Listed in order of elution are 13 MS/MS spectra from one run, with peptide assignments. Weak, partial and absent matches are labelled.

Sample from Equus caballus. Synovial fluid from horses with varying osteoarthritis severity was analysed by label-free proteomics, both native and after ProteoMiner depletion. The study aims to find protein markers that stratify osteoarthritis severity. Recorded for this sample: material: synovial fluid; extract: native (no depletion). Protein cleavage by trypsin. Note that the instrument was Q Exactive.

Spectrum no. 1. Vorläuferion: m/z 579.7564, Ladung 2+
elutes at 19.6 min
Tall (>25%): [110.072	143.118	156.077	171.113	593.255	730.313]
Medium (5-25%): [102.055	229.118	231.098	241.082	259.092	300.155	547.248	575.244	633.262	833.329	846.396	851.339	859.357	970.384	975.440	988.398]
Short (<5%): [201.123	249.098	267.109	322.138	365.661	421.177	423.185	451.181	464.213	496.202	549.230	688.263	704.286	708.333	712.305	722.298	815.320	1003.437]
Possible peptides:
1. AVEEPPQTEH with a sodium ion in place of a proton (+21.982 Da); the site is not settled (possible, 40%)
Precursor neutral mass: 1157.498 Da
Peak labels: Imm-E at 102.055, Imm-H at 110.072, a2 at 143.118, y1 at 156.077, b2 at 171.113, int(VE-CO) at 201.123, int(VE) at 229.118, int(TE) at 231.098, y2-H2O at 267.109, b3 at 300.155, y7-H2O^2 at 421.177, a4 at 423.185, b4 at 451.181, y6 at 708.333, y7 at 859.357, y8-H2O at 970.384, a9 at 975.440, y8 at 988.398, b9 at 1003.437

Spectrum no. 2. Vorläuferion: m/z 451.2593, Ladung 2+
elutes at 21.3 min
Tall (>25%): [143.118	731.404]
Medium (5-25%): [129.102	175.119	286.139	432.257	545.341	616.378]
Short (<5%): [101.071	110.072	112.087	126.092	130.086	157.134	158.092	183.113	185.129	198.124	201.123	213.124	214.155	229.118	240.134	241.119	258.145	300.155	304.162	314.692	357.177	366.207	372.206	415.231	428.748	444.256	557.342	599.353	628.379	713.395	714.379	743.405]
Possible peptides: unassigned
Precursor neutral mass: 900.504 Da

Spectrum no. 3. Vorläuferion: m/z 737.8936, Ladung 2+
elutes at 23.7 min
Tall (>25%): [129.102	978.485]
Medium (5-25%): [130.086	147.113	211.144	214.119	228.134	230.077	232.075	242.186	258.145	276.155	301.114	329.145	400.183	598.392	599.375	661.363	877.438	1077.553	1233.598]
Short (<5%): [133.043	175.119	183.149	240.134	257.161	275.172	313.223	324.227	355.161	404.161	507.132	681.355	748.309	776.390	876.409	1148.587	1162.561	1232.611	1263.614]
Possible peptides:
1. LKAC[+57.0215]C[+57.0215]DKPLLQ[+0.9840]K (likely, 65%)
Precursor neutral mass: 1473.773 Da
Peak labels: y1-H2O at 129.102, y1-NH3 at 130.086, Imm-C(cam) at 133.043, y1 at 147.113, b2 at 242.186, y2-H2O at 258.145, y2 at 276.155, b3 at 313.223, y5 at 599.375, y11^2 at 681.355, b6 at 748.309, b7 at 876.409, y9 at 1162.561, y10 at 1233.598

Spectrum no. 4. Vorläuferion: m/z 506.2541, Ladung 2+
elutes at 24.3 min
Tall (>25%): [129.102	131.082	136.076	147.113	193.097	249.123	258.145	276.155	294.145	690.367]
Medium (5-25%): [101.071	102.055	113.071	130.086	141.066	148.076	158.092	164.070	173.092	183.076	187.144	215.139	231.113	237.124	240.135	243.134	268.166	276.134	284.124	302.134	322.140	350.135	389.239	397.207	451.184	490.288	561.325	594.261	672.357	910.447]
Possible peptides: no peptide assigned
Precursor neutral mass: 1010.494 Da

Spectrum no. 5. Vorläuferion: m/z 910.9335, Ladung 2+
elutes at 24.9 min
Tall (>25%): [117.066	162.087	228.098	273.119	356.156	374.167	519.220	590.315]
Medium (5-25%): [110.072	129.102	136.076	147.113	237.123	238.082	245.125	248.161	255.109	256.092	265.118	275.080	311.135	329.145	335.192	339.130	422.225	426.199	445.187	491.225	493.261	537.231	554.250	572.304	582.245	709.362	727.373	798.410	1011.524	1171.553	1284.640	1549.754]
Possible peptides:
1. [+57.0215]-SQTYIC[+57.0215]NVAHPASSTK (likely, 75%)
Precursor neutral mass: 1819.852 Da
Peak labels: Imm-H at 110.072, a1 at 117.066, y1-H2O at 129.102, Imm-Y at 136.076, y1 at 147.113, int(TY-CO) at 237.123, a2 at 245.125, y2 at 248.161, b2-H2O at 255.109, b2-NH3 at 256.092, int(TY) at 265.118, b2 at 273.119, int(C[+57.0215]N) at 275.080, y3 at 335.192, b3-H2O at 356.156, b3 at 374.167, y4 at 422.225, int(C[+57.0215]NVA) at 445.187, y5 at 493.261, b4-H2O at 519.220, b4 at 537.231, y6-H2O at 572.304, y6 at 590.315, y7-H2O at 709.362, y7 at 727.373, y8 at 798.410, y10 at 1011.524, y11 at 1171.553, y12 at 1284.640

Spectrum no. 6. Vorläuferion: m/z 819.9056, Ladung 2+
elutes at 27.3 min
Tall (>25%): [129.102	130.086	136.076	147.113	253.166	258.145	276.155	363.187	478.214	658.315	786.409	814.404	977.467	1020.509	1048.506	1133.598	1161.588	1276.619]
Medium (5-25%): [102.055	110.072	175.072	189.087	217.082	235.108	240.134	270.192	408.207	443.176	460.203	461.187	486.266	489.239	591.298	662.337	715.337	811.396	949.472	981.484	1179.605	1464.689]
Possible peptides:
1. LRSEGDGVYALN[+0.9840]SEK (confident, 99%)
Calculated monoisotopic mass: 1637.7897 Da; Precursor neutral mass: 1637.797 Da
Peak labels: Imm-E at 102.055, y1-H2O at 129.102, y1-NH3 at 130.086, Imm-Y at 136.076, y1 at 147.113, int(SE-CO) at 189.087, int(SE) at 217.082, int(YA) at 235.108, b2-NH3 at 253.166, y2-H2O at 258.145, b2 at 270.192, y2 at 276.155, y3 at 363.187, y4-H2O at 460.203, y4-NH3 at 461.187, y4 at 478.214, b4 at 486.266, b9^2 at 489.239, y5 at 591.298, b6 at 658.315, y6 at 662.337, b7 at 715.337, a8 at 786.409, p-NH3^2 at 811.396, b8 at 814.404, a9 at 949.472, b9 at 977.467, y9 at 981.484, a10 at 1020.509, b10 at 1048.506, a11 at 1133.598, b11 at 1161.588, b12 at 1276.619

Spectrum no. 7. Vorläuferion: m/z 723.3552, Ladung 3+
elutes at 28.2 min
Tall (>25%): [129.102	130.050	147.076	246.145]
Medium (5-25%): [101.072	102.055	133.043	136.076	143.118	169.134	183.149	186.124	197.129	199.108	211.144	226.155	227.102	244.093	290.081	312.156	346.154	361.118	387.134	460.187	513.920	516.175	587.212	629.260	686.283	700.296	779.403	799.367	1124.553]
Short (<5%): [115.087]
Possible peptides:
1. LPEC[+57.0215]EAVC[+57.0215]GKPKNPVDQVQ (probable, 90%)
Calculated monoisotopic mass: 2167.0402 Da; Precursor neutral mass: 2167.044 Da
Peak labels: Imm-Q at 101.072, Imm-E at 102.055, y1-NH3 at 130.050, Imm-C(cam) at 133.043, y1 at 147.076, int(PV-CO) at 169.134, a2 at 183.149, int(GK) at 186.124, int(PV) at 197.129, int(PE-CO) at 199.108, b2 at 211.144, int(KP) at 226.155, int(PE) at 227.102, int(DQ) at 244.093, y2 at 246.145, int(EC[+57.0215]) at 290.081, int(PVD) at 312.156, int(C[+57.0215]GK) at 346.154, int(C[+57.0215]EA) at 361.118, int(PEC[+57.0215]) at 387.134, int(C[+57.0215]EAV) at 460.187, int(PEC[+57.0215]E) at 516.175, int(PEC[+57.0215]EA) at 587.212, b5 at 629.260, int(PEC[+57.0215]EAV) at 686.283, b6 at 700.296, b7 at 799.367

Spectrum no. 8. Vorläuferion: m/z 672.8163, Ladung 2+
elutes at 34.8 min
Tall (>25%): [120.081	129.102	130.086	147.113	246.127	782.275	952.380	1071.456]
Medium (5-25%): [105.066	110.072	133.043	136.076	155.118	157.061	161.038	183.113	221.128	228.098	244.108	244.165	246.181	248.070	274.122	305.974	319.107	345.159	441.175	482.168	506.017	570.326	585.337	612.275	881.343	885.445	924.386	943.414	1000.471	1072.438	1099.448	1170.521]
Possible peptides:
1. C[+57.0215]LADGAGDVAFVK + a sodium ion in place of a proton (+21.982 Da) (site open) (probable, 90%)
Precursor neutral mass: 1343.618 Da
Peak labels: Imm-F at 120.081, y1-H2O at 129.102, y1-NH3 at 130.086, a1 at 133.043, y1 at 147.113, a2 at 246.127, y2 at 246.181, b2 at 274.122, b3 at 345.159, b4 at 482.168, b8 at 782.275, b9 at 881.343, a10 at 924.386, b10 at 952.380, y10 at 1000.471, a11 at 1071.456, b11 at 1099.448

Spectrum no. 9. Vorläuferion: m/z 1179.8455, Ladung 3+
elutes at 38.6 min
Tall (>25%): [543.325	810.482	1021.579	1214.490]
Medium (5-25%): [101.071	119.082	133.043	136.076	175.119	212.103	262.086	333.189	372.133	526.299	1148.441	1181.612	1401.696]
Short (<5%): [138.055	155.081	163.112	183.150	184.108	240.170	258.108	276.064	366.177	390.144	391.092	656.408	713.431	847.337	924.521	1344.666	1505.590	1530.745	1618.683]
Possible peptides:
1. TC[+57.0215]QEN[+0.9840]GRWDGQTAIC[+57.0215]DDGAGYC[+57.0215]PNPGIPLGTR (probable, 90%)
Calculated monoisotopic mass: 3536.5144 Da; Precursor neutral mass: 3536.515 Da
Peak labels: Imm-Q at 101.071, Imm-C(cam) at 133.043, Imm-Y at 136.076, int(PG) at 155.081, y1 at 175.119, int(PN-CO) at 184.108, int(PN) at 212.103, int(QE) at 258.108, b2 at 262.086, int(C[+57.0215]D) at 276.064, y3 at 333.189, int(PNPG) at 366.177, b3-H2O at 372.133, b3 at 390.144, int(C[+57.0215]DD) at 391.092, y5-NH3 at 526.299, y5 at 543.325, y6 at 656.408, y7 at 713.431, y8 at 810.482, b7 at 847.337, y9 at 924.521, y10 at 1021.579, b9 at 1148.441, y11 at 1181.612, y12 at 1344.666, y13 at 1401.696, b14 at 1618.683

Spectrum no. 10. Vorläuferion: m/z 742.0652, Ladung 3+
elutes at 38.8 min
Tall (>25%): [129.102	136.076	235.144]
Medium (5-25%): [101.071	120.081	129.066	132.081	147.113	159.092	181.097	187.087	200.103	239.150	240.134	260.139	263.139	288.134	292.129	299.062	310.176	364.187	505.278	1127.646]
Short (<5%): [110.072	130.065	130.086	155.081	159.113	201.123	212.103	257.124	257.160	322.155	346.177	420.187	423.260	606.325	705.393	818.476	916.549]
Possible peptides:
1. YVTWYQQKPGGPPVTVIYK (probable, 90%)
Calculated monoisotopic mass: 2223.1728 Da; Precursor neutral mass: 2223.174 Da
Peak labels: Imm-Q at 101.071, y1-H2O at 129.102, y1-NH3 at 130.086, Imm-Y at 136.076, y1 at 147.113, int(PG) at 155.081, Imm-W at 159.092, int(VT) at 201.123, int(PGG) at 212.103, a2 at 235.144, int(QQ) at 257.124, int(QK) at 257.160, int(TW-CO) at 260.139, b2 at 263.139, int(TW) at 288.134, int(YQ) at 292.129, y2 at 310.176, b3-H2O at 346.177, b3 at 364.187, int(YQQ) at 420.187, y3 at 423.260, int(PGGPPV) at 505.278, y8 at 916.549, y11 at 1127.646

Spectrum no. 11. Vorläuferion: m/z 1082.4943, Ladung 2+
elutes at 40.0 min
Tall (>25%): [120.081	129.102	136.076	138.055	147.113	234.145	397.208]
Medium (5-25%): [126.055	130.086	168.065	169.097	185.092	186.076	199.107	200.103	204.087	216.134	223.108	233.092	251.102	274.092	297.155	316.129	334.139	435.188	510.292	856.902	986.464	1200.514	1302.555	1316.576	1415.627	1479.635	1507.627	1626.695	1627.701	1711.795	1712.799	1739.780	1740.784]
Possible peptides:
1. YSTTPAQLNSDGSYFLYSK with a sodium ion in place of a proton (+21.982 Da); the site is not settled (probable, 90%)
Precursor neutral mass: 2162.974 Da
Peak labels: Imm-F at 120.081, y1-H2O at 129.102, y1-NH3 at 130.086, Imm-Y at 136.076, y1 at 147.113, int(PA) at 169.097, int(TP) at 199.107, int(AQ) at 200.103, y2-H2O at 216.134, a2 at 223.108, b2-H2O at 233.092, y2 at 234.145, b2 at 251.102, int(PAQ) at 297.155, b3-H2O at 334.139, y3 at 397.208, b4-H2O at 435.188, y4 at 510.292, b11 at 1200.514, y11 at 1302.555, a14 at 1479.635, b14 at 1507.627, y15 at 1711.795, y15 isotope at 1712.799

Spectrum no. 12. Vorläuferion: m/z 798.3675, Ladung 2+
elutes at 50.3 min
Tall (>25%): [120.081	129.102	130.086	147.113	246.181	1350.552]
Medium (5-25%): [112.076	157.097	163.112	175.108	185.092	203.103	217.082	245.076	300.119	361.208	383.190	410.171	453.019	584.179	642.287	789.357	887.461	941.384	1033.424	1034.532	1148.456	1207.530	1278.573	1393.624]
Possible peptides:
1. TTDEDFPLFFDVK with a sodium ion in place of a proton (+21.982 Da) (unlocalised) (probable, 90%)
Precursor neutral mass: 1594.720 Da
Peak labels: Imm-F at 120.081, y1-H2O at 129.102, y1-NH3 at 130.086, y1 at 147.113, a2 at 175.108, b2-H2O at 185.092, b2 at 203.103, int(TD) at 217.082, int(DE) at 245.076, y2 at 246.181, b3-H2O at 300.119, y3 at 383.190, int(PLFFD[+21.9819]) at 642.287, p-H2O^2 at 789.357, y7 at 887.461, y8 at 1034.532, b11 at 1350.552, y11 at 1393.624

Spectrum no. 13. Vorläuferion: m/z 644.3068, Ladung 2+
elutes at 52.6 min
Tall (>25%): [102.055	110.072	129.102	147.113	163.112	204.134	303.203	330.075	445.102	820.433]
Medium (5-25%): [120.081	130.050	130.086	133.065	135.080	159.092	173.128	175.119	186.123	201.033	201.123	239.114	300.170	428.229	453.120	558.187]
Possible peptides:
1. C[+39.9949]GEDLQWLVGK (likely, 75%)
Precursor neutral mass: 1286.599 Da
Peak labels: Imm-E at 102.055, y1-H2O at 129.102, y1-NH3 at 130.086, y1 at 147.113, Imm-W at 159.092, y2-H2O at 186.123, b2 at 201.033, y2 at 204.134, int(WL) at 300.170, y3 at 303.203, b3 at 330.075, int(LQW) at 428.229, b4 at 445.102, b5 at 558.187